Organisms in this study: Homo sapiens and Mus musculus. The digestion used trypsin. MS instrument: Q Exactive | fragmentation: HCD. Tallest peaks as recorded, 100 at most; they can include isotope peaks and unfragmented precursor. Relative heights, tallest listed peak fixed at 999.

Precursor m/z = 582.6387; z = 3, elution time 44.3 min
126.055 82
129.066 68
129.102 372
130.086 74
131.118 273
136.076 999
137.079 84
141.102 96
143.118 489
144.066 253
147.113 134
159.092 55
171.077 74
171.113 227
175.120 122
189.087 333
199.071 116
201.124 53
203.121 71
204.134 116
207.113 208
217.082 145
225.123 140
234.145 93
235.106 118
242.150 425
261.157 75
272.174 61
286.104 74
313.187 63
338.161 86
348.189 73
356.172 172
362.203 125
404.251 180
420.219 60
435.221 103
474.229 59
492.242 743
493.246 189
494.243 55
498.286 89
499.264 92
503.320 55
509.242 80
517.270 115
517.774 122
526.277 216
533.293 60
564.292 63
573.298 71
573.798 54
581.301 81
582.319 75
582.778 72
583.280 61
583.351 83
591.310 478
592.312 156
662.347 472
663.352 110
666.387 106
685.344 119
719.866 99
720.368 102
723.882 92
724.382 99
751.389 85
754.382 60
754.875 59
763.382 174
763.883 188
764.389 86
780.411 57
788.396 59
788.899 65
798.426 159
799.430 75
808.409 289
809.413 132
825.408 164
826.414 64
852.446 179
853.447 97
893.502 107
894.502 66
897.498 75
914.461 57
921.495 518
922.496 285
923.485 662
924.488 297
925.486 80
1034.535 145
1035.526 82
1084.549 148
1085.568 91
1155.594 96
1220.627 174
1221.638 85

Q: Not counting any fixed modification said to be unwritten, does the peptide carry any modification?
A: Negative.

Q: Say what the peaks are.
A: 129.066 [int. AG]; 129.102 [y1-H2O]; 130.086 [y1-NH3]; 136.076 [immonium Y]; 137.079 [immonium Y isotope]; 143.118 [a2]; 147.113 [y1]; 171.113 [b2]; 207.113 [int. YA-CO]; 234.145 [y2]; 235.106 [int. YA]; 242.150 [b3]; 348.189 [y3]; 356.172 [int. AFH]; 435.221 [y4]; 474.229 [y5-H2O]; 492.242 [y5]; 493.246 [y5 isotope]; 526.277 [b5]; 573.298 [y6-H2O]; 591.310 [y6]; 592.312 [y6 isotope]; 662.347 [y7]; 663.352 [y7 isotope]; 751.389 [b8]; 780.411 [a9]; 788.396 [y16(2+)]; 788.899 [y16(2+) isotope]; 808.409 [b9]; 809.413 [b9 isotope]; 825.408 [y8]; 826.414 [y8 isotope]; 893.502 [a10]; 894.502 [a10 isotope]; 921.495 [b10]; 922.496 [b10 isotope]; 1034.535 [y11-H2O]; 1084.549 [b11]; 1155.594 [b12]; 1220.627 [y13]; 1221.638 [y13 isotope]

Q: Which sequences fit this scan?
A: AVAFHPAGGLYAVGSNSK
Conf.: high
Close rivals: none

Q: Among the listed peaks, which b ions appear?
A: b2, b3, b5, b8, b9, b10, b11 and b12.